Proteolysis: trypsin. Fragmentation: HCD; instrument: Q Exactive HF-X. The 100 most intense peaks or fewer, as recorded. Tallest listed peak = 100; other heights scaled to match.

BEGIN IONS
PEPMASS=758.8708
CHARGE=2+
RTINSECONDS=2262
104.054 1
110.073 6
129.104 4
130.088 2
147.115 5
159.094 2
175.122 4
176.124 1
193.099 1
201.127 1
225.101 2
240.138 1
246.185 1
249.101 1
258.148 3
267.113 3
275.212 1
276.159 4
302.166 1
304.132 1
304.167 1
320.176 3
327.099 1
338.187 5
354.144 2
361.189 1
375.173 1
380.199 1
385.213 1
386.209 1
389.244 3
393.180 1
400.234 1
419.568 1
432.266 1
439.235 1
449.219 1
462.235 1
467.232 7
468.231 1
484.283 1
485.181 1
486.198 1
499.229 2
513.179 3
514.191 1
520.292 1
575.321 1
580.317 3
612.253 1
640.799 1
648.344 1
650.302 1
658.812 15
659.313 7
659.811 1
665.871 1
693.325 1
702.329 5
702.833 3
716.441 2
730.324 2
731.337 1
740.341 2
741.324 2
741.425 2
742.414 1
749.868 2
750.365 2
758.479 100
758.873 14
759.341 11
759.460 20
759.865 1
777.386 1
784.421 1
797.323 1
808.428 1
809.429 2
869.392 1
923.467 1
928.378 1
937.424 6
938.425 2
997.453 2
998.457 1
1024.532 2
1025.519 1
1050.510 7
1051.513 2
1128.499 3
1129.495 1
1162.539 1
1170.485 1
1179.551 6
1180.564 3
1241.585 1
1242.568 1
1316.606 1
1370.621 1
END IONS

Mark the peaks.
m/z 147.115: y1 +K
m/z 276.159: y2 +E
m/z 389.244: y3 +L
m/z 520.292: y4 +M
m/z 648.344: y5 +Q
m/z 777.386: y6 +E
m/z 937.424: y7 +C(cam)
m/z 1050.510: y8 +I
m/z 1179.551: y9 +E
m/z 1316.606: y10 +H
m/z 658.812: y10^2+
m/z 702.329: y11^2+ +S
m/z 201.127: b2 +LS
m/z 338.187: b3 +H
m/z 467.232: b4 +E
m/z 580.317: b5 +I
m/z 740.341: b6 +C(cam)
m/z 869.392: b7 +E
m/z 997.453: b8 +Q
m/z 499.229: b8^2+
m/z 1128.499: b9 +M
m/z 1241.585: b10 +L
m/z 1370.621: b11 +E
m/z 129.104: y1-H2O
m/z 130.088: y1-NH3
m/z 258.148: y2-H2O
m/z 380.199: y6-H2O^2+
m/z 1162.539: y9-NH3
m/z 650.302: y10-NH3^2+
m/z 693.325: y11-H2O^2+
m/z 320.176: b3-H2O
m/z 449.219: b4-H2O
m/z 439.235: a4
m/z 749.868: precursor-H2O^2+
m/z 758.873: precursor^2+
m/z 225.101: int(SH)
m/z 249.101: int(HE-H2O)
m/z 267.113: int(HE)
m/z 354.144: int(SHE)
m/z 104.054: Imm-M
m/z 110.073: Imm-H
m/z 468.231: b4 isotope
m/z 659.313: y10^2+ isotope
m/z 659.811: y10^2+ 2nd isotope
m/z 702.833: y11^2+ isotope
m/z 750.365: precursor-H2O^2+ isotope
m/z 938.425: y7 isotope
m/z 998.457: b8 isotope
m/z 1051.513: y8 isotope
m/z 1129.495: b9 isotope
m/z 1180.564: y9 isotope

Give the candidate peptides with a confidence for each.
  LSHEIC(cam)EQMLEK (confidence 99%)

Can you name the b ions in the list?
b2, b3, b4, b5, b6, b7, b8, b9, b10 and b11.

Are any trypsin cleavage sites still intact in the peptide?
The peptide contains none.